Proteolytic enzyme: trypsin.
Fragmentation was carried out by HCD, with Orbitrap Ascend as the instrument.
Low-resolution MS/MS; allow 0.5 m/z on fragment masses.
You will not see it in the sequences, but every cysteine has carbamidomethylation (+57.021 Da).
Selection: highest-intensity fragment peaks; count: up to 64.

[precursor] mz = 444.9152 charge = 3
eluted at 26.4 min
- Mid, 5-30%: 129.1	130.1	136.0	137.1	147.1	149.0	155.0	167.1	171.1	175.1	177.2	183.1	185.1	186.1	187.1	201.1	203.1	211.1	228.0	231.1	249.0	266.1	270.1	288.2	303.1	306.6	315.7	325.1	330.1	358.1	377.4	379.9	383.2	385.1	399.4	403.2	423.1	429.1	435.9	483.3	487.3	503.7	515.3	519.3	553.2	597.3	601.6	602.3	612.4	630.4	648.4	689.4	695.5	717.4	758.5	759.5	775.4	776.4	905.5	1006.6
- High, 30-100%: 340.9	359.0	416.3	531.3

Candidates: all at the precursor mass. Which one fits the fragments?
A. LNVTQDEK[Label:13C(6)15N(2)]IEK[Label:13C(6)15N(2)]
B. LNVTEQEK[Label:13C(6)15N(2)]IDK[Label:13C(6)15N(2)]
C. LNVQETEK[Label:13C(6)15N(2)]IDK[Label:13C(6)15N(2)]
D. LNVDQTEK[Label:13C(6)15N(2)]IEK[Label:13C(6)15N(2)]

Chosen: B (LNVTEQEK[Label:13C(6)15N(2)]IDK[Label:13C(6)15N(2)]). The number of matched b and y ions is 6 for A, 13 for B, 11 for C and 5 for D.

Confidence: secure
Explained peaks: y1-H2O at 137.1 | y1 at 155.0 | b2-NH3 or y5-H2O 3+ at 211.1 | b2 at 228.0 | y2 at 270.1 | y5 2+ at 325.1 | y3 at 383.2 | y8 2+ at 503.7 | y4 at 519.3 | y9 2+ at 553.2 | y10-H2O 2+ at 601.6 | y5 at 648.4 | y6 at 776.4 | y7 at 905.5 | y8 at 1006.6